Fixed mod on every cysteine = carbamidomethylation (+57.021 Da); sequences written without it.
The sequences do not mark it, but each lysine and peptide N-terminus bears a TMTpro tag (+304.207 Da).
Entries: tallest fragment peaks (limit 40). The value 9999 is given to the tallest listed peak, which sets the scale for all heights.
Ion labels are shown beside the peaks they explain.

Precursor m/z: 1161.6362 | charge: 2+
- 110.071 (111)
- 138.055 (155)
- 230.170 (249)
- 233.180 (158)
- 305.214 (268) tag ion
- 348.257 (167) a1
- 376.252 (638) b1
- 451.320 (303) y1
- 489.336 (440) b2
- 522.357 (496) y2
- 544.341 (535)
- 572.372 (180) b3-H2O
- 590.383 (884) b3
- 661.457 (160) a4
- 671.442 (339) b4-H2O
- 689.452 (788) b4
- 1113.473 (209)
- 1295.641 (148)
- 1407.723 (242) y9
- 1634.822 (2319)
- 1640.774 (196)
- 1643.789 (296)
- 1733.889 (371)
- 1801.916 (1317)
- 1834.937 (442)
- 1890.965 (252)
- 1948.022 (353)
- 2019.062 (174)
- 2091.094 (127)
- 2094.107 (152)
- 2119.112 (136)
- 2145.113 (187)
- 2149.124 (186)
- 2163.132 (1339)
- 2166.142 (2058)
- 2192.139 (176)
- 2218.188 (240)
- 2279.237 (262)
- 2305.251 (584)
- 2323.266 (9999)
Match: ALTVPELTQQMFDAK with a sodium ion in place of a proton (+21.982 Da) (unlocalised)
Conf.: good, 90%

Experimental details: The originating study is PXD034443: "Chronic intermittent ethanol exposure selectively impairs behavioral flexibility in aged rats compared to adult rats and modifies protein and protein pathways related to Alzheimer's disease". Sampled organism(s): Rattus norvegicus. Conditions of this sample: material: hippocampus; time: aged (70 weeks old at start); tmt mix: ethanol gavage and water gavage rats; fraction: 11. Enzyme: trypsin. Spectrometer: Q Exactive HF.